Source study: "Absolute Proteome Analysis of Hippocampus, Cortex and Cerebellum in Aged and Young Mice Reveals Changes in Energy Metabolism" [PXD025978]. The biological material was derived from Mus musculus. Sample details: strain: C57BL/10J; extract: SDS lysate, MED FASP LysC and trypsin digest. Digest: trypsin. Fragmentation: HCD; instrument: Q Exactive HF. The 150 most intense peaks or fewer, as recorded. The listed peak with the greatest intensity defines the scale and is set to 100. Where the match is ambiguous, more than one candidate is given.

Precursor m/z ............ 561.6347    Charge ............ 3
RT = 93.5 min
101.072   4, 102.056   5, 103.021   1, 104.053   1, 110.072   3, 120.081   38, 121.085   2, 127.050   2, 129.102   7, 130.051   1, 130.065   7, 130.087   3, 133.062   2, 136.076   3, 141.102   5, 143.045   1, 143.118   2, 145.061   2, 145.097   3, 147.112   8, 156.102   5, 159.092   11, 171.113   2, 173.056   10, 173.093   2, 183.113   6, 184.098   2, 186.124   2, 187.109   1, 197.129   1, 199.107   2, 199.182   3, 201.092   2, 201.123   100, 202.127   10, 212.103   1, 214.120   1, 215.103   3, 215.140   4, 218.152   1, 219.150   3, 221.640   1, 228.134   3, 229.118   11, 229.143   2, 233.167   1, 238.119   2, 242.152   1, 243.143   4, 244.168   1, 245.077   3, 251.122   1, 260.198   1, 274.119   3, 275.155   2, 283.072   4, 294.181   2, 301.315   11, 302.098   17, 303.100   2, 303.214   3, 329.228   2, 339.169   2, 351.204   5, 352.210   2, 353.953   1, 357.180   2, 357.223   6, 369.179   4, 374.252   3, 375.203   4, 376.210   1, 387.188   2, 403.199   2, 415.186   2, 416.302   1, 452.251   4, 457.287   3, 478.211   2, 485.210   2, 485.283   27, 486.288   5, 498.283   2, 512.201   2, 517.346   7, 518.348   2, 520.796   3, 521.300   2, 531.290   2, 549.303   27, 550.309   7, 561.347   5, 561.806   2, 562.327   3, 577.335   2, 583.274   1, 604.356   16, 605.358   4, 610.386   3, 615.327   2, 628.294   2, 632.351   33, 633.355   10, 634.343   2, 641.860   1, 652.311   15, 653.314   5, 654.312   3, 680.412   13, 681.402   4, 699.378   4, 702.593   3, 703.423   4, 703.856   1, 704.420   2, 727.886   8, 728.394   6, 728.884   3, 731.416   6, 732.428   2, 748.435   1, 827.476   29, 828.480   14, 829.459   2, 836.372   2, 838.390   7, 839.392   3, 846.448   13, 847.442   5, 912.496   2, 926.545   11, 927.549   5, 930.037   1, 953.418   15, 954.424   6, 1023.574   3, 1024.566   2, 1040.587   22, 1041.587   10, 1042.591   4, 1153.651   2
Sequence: DIGDEINVFYTIRK
Estimated confidence: good
Error: +8.7 ppm
Share of listed intensity explained: 49%
Cleavages seen: 12 of 13
Source protein: Integrin alpha-1 (Itga1, Q3V3R4)
Location: 977-990
Taxon: Mus musculus
Neutral mass: 1681.882 Da
Stretches of unproven order: D1-I2
Assignments: imm. E at 102.06, imm. F at 120.08, imm. F isotope at 121.09, y1-H2O at 129.10, y1-NH3 at 130.09, imm. Y at 136.08, IG-CO internal at 143.12, GD-CO internal at 145.06, y1 at 147.11, IG internal at 171.11, GD internal at 173.06, NV-CO internal at 186.12, TI-H2O internal at 197.13, a2 at 201.12, a2 isotope at 202.13, NV internal at 214.12, TI internal at 215.14, IN internal at 228.13, b2 at 229.12, DE internal at 245.08, GDE internal at 302.10, GDE internal isotope at 303.10, y2 at 303.21, y3 at 416.30, b5-H2O at 512.20, y4 at 517.35, y4 isotope at 518.35, y8++ at 520.80, y8++ isotope at 521.30, y9++ at 577.34, y10++ at 641.86, y5 at 680.41, y11++ at 699.38, y12++ at 727.89, y12++ isotope at 728.39, y6 at 827.48, y6 isotope at 828.48, b8-H2O at 838.39, b8-H2O isotope at 839.39, y7 at 926.55, y7 isotope at 927.55, y8 at 1040.59, y8 isotope at 1041.59, y8 2nd isotope at 1042.59